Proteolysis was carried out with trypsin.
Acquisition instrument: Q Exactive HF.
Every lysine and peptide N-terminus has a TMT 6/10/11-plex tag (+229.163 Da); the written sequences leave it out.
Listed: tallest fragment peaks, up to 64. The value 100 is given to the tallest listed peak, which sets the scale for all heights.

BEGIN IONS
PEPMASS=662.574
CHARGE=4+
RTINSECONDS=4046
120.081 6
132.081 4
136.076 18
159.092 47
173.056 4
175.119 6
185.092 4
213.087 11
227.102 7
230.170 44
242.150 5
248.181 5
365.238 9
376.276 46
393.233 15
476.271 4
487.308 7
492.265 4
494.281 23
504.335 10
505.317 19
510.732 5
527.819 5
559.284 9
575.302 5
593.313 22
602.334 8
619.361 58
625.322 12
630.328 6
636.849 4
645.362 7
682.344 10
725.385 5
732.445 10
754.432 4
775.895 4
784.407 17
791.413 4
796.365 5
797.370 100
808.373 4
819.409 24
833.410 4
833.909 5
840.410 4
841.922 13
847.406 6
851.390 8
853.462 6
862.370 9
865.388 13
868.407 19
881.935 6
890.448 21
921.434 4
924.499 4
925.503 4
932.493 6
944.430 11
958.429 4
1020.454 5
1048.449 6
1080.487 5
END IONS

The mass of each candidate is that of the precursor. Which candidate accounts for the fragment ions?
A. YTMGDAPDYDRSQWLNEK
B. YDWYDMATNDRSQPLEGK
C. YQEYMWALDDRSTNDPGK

The answer is A, YTMGDAPDYDRSQWLNEK. b and y ions with a match: 17 for A, 4 for B and 4 for C.

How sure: very strong, 99%
Assignments: 136.076: imm(Y) | 159.092: imm(W) | 173.056: internal-GD | 185.092: internal-PD-CO | 213.087: internal-PD | 230.170: whole tag | 365.238: a1 | 376.276: y1 | 393.233: b1 | 476.271: b2-H2O | 487.308: y2-H2O | 494.281: b2 | 505.317: y2 | 602.334: y3-NH3 | 619.361: y3 | 625.322: b3 | 636.849: y8-NH3++ | 645.362: y8++ | 682.344: b4 | 732.445: y4 | 775.895: y10-NH3++ | 784.407: y10++ | 797.370: b5 | 833.410: y11-NH3++ | 833.909: y11-NH3++ isotope | 840.410: a6 | 841.922: y11++ | 865.388: b13++ | 868.407: b6 | 881.935: y12-NH3++ | 890.448: y12++ | 958.429: b14++ | 1080.487: b8